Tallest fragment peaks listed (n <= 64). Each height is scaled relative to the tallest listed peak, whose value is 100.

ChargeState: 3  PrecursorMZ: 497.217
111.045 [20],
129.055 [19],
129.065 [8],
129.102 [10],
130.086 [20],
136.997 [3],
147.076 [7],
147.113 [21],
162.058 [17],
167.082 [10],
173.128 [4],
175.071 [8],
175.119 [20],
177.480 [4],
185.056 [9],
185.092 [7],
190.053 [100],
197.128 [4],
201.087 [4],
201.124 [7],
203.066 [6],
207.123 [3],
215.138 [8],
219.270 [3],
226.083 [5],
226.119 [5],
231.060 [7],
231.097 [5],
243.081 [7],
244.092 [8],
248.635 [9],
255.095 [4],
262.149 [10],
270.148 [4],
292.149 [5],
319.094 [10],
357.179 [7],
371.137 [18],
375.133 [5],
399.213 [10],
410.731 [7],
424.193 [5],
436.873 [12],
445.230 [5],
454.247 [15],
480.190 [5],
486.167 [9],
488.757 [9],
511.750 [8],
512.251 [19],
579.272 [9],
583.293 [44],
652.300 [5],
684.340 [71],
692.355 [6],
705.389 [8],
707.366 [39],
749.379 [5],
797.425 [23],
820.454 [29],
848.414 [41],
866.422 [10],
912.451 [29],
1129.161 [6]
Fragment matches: y1 = 175.12; y2 = 262.15; y3 = 399.21; y4++ = 248.64; y5 = 583.29; y5++ = 292.15; y6 = 684.34; y7 = 797.43; y8 = 912.45; b1 = 190.05; b2 = 319.09; y9-H2O++ = 511.75; y9-NH3++ = 512.25; b2-CH4SO = 255.10; a1 = 162.06; internal-SP-H2O = 167.08; internal-SP = 185.09; internal-LT-H2O = 197.13; internal-LT = 215.14; internal-QD = 244.09; internal-QDL = 357.18; internal-MQD = 375.13
Matches:
* [+42.0106]-M[+15.9949]EMQDLTSPHSR, firm
Modified residues: acetylation on the N-terminus and oxidation on M1
Theoretical neutral mass: 1488.6337 Da
Matched intensity: 50%
Bond coverage: 10 of 11
Protein match: Protein phosphatase EYA1 (EYA1, Q99502)
Protein's organism: Homo sapiens

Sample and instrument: Species sampled: Homo sapiens. Peptides were generated by digestion with trypsin. Fragmentation method: HCD.